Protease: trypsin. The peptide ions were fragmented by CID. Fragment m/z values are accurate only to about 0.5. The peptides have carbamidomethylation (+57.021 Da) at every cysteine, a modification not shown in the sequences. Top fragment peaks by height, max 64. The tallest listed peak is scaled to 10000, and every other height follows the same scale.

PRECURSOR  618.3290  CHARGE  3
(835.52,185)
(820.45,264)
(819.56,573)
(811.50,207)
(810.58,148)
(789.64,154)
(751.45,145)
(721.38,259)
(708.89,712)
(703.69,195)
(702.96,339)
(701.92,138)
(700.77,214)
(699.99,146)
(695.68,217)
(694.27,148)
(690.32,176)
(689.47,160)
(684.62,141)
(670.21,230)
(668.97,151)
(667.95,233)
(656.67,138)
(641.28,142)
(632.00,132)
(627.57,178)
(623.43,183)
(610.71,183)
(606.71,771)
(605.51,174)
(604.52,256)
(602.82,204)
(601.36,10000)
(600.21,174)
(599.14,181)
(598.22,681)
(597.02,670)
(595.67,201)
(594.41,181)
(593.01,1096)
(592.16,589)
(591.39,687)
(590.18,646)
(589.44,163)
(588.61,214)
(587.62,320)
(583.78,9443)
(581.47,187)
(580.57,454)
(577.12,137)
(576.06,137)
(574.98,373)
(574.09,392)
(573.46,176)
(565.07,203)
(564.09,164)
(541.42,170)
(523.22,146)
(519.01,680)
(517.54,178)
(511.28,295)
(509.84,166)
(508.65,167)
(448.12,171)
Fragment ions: no assignments
Best candidate: unknown
Neutral mass: 1851.965 Da